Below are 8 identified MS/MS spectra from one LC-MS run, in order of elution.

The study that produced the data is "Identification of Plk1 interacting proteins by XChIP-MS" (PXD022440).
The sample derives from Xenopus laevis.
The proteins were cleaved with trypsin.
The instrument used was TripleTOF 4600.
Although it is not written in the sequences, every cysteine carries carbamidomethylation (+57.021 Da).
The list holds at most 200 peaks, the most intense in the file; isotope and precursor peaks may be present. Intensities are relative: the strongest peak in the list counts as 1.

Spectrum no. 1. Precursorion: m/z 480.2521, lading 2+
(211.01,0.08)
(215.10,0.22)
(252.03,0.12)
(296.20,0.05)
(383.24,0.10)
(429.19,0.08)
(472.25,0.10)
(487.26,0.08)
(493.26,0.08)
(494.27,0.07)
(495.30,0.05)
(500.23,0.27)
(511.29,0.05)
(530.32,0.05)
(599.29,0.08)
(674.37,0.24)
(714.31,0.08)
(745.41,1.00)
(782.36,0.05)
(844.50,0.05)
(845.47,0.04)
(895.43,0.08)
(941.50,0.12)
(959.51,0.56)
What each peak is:
* 383.24 = y3
* 511.29 = y4
* 674.37 = y5
* 745.41 = y6
* 215.10 = b2
* 714.31 = b6
* 494.27 = y4-NH3
Candidate: DVAYQHVK
Conf.: 99%
Could also be: nothing close
Molecular formula: C43H66N12O13; Calculated monoisotopic mass: 958.4872 Da; Bonds covered: 5 of 7; Residues whose order the peaks leave open: D1-V2, V7-K8

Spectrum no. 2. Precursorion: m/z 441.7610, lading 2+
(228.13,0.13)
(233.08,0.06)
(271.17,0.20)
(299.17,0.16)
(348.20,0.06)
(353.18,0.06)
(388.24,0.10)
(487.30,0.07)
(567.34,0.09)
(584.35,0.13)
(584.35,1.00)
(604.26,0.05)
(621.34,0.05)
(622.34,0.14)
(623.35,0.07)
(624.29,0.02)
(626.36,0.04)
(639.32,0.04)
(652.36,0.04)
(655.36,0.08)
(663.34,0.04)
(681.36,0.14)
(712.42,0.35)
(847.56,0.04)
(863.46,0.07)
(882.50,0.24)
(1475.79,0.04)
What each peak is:
* 487.30 = y5
* 584.35 = y6
* 712.42 = y8
* 228.13 = b3
* 299.17 = b4
* 348.20 = y8-NH3(2+)
Candidate: GLGAPVGVGR
Conf.: 90%
Could also be: nothing close
Molecular formula: C38H67N13O11; Calculated monoisotopic mass: 881.5083 Da; Bonds covered: 4 of 9; Residues whose order the peaks leave open: G1-L2, V6-R10

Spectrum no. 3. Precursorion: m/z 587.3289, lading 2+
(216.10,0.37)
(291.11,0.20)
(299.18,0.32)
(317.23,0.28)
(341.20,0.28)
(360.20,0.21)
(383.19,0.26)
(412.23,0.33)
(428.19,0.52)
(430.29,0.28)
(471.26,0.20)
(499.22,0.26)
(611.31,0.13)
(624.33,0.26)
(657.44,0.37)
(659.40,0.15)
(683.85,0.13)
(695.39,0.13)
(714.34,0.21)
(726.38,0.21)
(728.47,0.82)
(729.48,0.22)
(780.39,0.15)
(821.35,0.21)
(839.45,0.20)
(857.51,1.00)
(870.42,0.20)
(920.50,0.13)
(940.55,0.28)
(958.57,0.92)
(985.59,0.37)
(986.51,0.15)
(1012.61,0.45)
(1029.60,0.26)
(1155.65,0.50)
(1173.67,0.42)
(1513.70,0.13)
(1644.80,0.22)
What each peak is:
* 317.23 = y3
* 657.44 = y6
* 728.47 = y7
* 857.51 = y8
* 958.57 = y9
* 1029.60 = y10
* 940.55 = y9-H2O
* 428.19 = b5-H2O
* 499.22 = b6-H2O
* 839.45 = b9-H2O
* 299.18 = internal ANL
* 729.48 = y7 isotope
Candidate: SGATEANLLVAK
Conf.: 90%
Could also be: nothing close
Molecular formula: C50H88N14O18; Calculated monoisotopic mass: 1172.6401 Da; Bonds covered: 6 of 11; Residues whose order the peaks leave open: S1-G2, N7-L9, V10-K12

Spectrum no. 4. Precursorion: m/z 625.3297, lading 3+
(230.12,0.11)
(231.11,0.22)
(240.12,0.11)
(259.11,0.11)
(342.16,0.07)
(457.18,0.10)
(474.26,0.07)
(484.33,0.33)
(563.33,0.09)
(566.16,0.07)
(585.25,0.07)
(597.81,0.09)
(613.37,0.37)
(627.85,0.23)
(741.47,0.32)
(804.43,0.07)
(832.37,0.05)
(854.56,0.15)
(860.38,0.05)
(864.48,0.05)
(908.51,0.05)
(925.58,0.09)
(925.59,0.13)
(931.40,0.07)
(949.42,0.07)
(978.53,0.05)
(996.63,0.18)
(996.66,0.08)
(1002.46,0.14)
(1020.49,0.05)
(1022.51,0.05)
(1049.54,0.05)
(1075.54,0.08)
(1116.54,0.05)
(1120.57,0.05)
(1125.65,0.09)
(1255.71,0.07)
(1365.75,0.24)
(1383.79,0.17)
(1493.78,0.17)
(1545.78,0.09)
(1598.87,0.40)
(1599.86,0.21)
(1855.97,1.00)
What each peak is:
* 484.33 = y4
* 613.37 = y5
* 741.47 = y6
* 854.56 = y7
* 925.58 = y8
* 996.63 = y9
* 1125.65 = y10
* 563.33 = y10(2+)
* 627.85 = y11(2+)
* 1598.87 = y14
* 1365.75 = y12-NH3
* 1493.78 = y13-H2O
* 259.11 = b2-NH3
* 931.40 = b8-H2O
Candidate: QFSEQEEAALKEPIVR
Conf.: 99%
Could also be: nothing close
Molecular formula: C82H132N22O28; Calculated monoisotopic mass: 1872.9581 Da; Bonds covered: 9 of 15; Residues whose order the peaks leave open: Q1-F2, S3-Q5, P13-R16

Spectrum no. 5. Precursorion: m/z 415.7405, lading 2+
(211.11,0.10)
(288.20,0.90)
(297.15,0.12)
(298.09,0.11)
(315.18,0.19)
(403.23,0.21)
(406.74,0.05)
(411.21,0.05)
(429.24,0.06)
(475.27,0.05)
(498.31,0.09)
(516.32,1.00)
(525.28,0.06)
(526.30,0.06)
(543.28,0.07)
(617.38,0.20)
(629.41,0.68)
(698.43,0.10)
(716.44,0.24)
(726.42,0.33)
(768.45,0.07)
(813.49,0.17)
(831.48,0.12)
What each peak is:
* 288.20 = y2
* 403.23 = y3
* 516.32 = y4
* 629.41 = y5
* 716.44 = y6
* 543.28 = b5
* 498.31 = y4-H2O
* 698.43 = y6-H2O
* 297.15 = b3-H2O
* 525.28 = b5-H2O
* 406.74 = precursor-H2O(2+)
Candidate: NSILDLR
Conf.: 98%
Could also be: nothing close
Molecular formula: C35H63N11O12; Calculated monoisotopic mass: 829.4658 Da; Bonds covered: 5 of 6; Residues whose order the peaks leave open: L6-R7

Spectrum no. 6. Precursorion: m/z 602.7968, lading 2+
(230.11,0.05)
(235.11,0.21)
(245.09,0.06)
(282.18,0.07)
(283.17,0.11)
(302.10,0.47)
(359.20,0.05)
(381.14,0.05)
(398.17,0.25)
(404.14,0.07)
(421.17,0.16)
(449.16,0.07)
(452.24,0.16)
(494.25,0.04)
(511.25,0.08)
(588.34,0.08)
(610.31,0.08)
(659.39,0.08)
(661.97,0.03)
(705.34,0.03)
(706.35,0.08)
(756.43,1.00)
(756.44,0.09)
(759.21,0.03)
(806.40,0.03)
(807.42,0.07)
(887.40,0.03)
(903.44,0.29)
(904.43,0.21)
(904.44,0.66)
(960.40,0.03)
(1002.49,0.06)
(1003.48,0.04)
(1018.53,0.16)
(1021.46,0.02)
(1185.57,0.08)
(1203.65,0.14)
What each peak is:
* 588.34 = y5
* 756.43 = y7
* 452.24 = y8(2+)
* 1018.53 = y9
* 302.10 = b3
* 449.16 = b4
* 421.17 = a4
* 398.17 = internal PAND
* 511.25 = internal PANDI
Candidate: GEDFPANDIVK
Conf.: 90%
Could also be: nothing close
Molecular formula: C53H81N13O19; Calculated monoisotopic mass: 1203.5772 Da; Bonds covered: 4 of 10; Residues whose order the peaks leave open: G1-E2, P5-A6, N7-K11

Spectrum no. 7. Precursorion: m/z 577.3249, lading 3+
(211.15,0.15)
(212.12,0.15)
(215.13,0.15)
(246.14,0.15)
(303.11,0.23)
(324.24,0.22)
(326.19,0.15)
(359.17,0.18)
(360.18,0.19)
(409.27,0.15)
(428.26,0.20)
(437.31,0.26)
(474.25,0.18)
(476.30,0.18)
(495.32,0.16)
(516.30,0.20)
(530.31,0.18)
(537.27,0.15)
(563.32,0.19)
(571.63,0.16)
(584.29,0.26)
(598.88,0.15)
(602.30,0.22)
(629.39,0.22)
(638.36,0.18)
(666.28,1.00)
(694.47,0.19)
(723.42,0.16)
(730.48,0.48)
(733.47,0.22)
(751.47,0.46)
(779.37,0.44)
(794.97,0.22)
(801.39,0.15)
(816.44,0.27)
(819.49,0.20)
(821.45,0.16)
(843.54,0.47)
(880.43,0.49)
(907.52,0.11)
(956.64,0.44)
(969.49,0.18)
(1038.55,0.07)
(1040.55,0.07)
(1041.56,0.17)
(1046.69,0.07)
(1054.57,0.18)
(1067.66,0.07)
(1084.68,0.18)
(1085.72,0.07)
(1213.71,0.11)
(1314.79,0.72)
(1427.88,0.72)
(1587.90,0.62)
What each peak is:
* 843.54 = y7
* 956.64 = y8
* 1084.68 = y9
* 1213.71 = y10
* 1314.79 = y11
* 1427.88 = y12
* 1587.90 = y13
* 303.11 = b3
* 1067.66 = y9-NH3
* 821.45 = y14-NH3(2+)
Candidate: AACITEQILTLVNKR
Conf.: 99%
Could also be: nothing close
Molecular formula: C74H132N22O23S; Calculated monoisotopic mass: 1728.9556 Da; Bonds covered: 7 of 14; Residues whose order the peaks leave open: L9-R15

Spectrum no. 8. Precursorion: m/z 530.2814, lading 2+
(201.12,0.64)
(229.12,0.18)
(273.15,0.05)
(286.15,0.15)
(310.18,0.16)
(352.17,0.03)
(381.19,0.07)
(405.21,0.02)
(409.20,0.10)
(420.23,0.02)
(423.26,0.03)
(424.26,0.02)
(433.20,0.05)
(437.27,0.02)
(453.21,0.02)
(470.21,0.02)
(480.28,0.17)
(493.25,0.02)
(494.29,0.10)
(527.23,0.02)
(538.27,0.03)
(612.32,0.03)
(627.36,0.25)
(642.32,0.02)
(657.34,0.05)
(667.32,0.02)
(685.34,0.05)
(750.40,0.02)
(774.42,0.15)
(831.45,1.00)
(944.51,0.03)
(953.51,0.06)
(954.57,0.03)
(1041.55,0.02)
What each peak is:
* 310.18 = y2
* 423.26 = y3
* 480.28 = y4
* 627.36 = y5
* 774.42 = y6
* 831.45 = y7
* 944.51 = y8
* 229.12 = b2
* 433.20 = b4
* 201.12 = a2
* 405.21 = a4
Candidate: DLGFFGLYK
Conf.: 99%
Could also be: nothing close
Molecular formula: C53H74N10O13; Calculated monoisotopic mass: 1058.5437 Da; Bonds covered: 7 of 8; Residues whose order the peaks leave open: Y8-K9